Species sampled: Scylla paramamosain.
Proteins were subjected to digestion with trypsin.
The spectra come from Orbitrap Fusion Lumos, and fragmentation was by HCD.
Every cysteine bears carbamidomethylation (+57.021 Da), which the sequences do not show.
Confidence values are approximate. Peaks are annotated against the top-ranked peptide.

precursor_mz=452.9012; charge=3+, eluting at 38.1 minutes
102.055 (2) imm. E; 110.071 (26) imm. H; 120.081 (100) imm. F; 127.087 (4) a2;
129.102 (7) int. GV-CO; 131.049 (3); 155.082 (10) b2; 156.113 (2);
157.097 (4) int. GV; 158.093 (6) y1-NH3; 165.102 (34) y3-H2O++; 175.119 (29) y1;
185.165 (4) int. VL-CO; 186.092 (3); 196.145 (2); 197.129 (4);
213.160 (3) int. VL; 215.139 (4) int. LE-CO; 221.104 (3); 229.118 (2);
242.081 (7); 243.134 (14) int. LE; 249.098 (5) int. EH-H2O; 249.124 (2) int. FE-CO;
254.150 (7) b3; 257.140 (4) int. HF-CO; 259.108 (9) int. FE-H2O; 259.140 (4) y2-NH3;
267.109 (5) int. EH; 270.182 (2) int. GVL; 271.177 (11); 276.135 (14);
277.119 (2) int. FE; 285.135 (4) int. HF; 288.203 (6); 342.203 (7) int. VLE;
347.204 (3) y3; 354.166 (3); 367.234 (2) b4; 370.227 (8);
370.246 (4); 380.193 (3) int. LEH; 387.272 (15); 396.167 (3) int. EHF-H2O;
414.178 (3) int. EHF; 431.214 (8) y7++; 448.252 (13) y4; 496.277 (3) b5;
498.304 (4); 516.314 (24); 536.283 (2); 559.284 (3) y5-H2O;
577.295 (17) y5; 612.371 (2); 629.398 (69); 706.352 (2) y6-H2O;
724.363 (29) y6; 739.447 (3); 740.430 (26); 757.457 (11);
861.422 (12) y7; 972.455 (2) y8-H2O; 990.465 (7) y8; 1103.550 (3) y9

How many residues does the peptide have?
12 residues long.

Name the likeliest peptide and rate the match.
{"PGVLEHFETATR": "99%"}

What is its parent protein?
Tyrosinase copper-binding domain-containing protein (O3P69_015331, A0AAW0T4M2), residues 418 to 429; it is shared, with other genes numbering 6.

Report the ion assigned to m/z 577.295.
For m/z 577.295, the assignment is y5: the last 5 residues (ETATR), charge 1+.